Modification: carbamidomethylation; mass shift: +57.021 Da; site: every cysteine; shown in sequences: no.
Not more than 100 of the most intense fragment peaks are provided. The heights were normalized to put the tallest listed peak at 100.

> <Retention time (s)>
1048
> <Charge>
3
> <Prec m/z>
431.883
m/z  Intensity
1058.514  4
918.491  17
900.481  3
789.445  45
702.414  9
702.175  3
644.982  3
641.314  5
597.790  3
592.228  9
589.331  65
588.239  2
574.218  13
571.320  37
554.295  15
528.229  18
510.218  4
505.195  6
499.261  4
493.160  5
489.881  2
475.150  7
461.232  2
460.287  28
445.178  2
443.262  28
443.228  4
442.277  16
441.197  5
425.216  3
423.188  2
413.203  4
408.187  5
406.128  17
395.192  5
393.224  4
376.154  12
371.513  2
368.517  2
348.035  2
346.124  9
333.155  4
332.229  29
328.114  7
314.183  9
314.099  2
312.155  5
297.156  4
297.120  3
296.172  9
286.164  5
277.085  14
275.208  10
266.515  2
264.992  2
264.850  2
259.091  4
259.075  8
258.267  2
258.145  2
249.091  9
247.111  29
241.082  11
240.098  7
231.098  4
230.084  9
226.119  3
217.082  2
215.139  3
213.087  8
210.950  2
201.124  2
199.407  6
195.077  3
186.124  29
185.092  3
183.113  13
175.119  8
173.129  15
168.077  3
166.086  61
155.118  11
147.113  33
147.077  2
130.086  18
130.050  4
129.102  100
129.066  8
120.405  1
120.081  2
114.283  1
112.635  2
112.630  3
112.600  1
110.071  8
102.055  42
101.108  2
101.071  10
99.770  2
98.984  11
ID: VM[Oxidation]EESIEQGKK
Confidence: 0.99
PTMs: oxidation on M2
Elemental formula: C53H92N14O21S
Calculated monoisotopic mass: 1292.6282 Da
Backbone bonds with an ion: 10 of 10
Organism: Schistosoma mansoni
Annotation:
- 101.07: immonium Q
- 101.11: immonium K
- 102.06: immonium E
- 129.10: y1-H2O
- 130.09: y1-NH3
- 147.11: y1
- 183.11: b2-CH4SO
- 247.11: b2
- 275.21: y2
- 286.16: y5-H2O 2+
- 312.16: b3-CH4SO
- 314.18: int. QGK
- 328.11: int. EES-H2O
- 332.23: y3
- 346.12: int. EES
- 376.15: b3
- 406.13: int. M[Oxidation]EE
- 441.20: b4-CH4SO
- 442.28: y4-H2O
- 443.23: int. EQGK
- 443.26: y4-NH3
- 460.29: y4
- 493.16: int. M[Oxidation]EES
- 505.20: b4
- 528.23: b5-CH4SO
- 571.32: y5-H2O
- 574.22: b5-H2O
- 589.33: y5
- 592.23: b5
- 597.79: y10 2+
- 641.31: b6-CH4SO
- 702.41: y6
- 789.45: y7
- 900.48: y8-H2O
- 918.49: y8

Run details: Organism: Schistosoma mansoni. Recorded for this sample: material: esophageal fragment; time: adult, 45 days after mouse infection. The sample was digested using trypsin.